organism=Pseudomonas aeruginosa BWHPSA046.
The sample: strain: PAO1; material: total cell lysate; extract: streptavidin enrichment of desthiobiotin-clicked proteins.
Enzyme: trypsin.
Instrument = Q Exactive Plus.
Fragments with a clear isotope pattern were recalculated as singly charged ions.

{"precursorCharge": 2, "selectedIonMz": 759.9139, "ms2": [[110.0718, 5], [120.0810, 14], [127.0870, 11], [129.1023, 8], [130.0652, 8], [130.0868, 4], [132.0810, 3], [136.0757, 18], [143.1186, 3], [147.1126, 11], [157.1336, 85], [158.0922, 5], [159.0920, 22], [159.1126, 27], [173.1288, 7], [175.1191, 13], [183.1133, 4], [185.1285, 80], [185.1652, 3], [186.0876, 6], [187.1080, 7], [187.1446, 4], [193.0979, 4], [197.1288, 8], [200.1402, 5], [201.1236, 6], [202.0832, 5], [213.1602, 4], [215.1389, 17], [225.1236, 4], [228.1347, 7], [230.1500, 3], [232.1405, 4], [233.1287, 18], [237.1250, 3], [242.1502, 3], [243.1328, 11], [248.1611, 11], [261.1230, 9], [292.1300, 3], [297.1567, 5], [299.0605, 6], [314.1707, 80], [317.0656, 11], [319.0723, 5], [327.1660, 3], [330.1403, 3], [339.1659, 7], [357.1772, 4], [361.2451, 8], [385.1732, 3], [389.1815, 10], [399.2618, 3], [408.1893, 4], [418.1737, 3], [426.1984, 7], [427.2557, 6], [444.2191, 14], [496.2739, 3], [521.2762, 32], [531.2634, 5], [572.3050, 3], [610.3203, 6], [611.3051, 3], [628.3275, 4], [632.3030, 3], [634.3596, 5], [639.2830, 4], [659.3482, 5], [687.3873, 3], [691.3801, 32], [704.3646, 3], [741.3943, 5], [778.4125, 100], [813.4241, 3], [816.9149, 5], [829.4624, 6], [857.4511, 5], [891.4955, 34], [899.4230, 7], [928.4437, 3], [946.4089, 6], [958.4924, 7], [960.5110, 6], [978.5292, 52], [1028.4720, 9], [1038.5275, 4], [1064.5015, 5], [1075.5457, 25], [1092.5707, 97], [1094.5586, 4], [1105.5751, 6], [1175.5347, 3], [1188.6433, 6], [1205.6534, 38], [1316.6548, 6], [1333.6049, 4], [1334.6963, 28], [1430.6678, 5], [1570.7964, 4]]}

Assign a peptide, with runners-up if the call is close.
AIEINSISGLC(cam)LTK
Assignment confidence: very high

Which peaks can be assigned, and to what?
129.10 -> y1-H2O, 130.09 -> y1-NH3, 147.11 -> y1, 157.13 -> a2, 173.13 -> int. SI-CO, 183.11 -> int. SI-H2O, 185.13 -> b2, 187.14 -> int. LT-CO, 197.13 -> int. LT-H2O, 200.14 -> int. IN-CO, 201.12 -> int. SI, 202.08 -> int. NS, 215.14 -> int. LT, 225.12 -> int. IE-H2O, 228.13 -> int. IN, 230.15 -> y2-H2O, 243.13 -> int. IE, 248.16 -> y2, 314.17 -> b3, 339.17 -> int. EIN-H2O, 357.18 -> int. EIN, 361.25 -> y3, 399.26 -> a4, 418.17 -> int. SGLC(cam), 427.26 -> b4, 521.28 -> y4, 610.32 -> b6-H2O, 611.31 -> b6-NH3, 628.33 -> b6, 634.36 -> y5, 691.38 -> y6, 778.41 -> y7, 891.50 -> y8, 960.51 -> y9-H2O, 978.53 -> y9, 1075.55 -> y10-NH3, 1092.57 -> y10, 1205.65 -> y11, 1334.70 -> y12